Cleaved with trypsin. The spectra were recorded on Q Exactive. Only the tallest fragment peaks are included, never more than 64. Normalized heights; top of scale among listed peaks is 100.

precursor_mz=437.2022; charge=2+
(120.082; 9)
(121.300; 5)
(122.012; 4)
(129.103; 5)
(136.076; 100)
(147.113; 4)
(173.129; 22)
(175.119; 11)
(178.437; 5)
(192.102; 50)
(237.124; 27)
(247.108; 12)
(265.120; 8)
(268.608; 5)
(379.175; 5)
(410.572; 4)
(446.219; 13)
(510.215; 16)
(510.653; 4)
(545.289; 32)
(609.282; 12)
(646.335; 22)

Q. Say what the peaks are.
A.
| m/z | ion |
|---|---|
| 175.119 | y1 +R |
| 379.175 | y3 +M[+15.9949]G |
| 510.215 | y4 +M |
| 609.282 | y5 +V |
| 265.120 | b2 +YT |
| 446.219 | y4-CH4SO |
| 545.289 | y5-CH4SO |
| 646.335 | y6-CH4SO |
| 247.108 | b2-H2O |
| 237.124 | a2 |
| 136.076 | imm(Y) |

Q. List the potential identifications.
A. YTVMM[+15.9949]GR [0.90] or YTVM[+15.9949]MGR [0.05]
The site of the modification is ambiguous.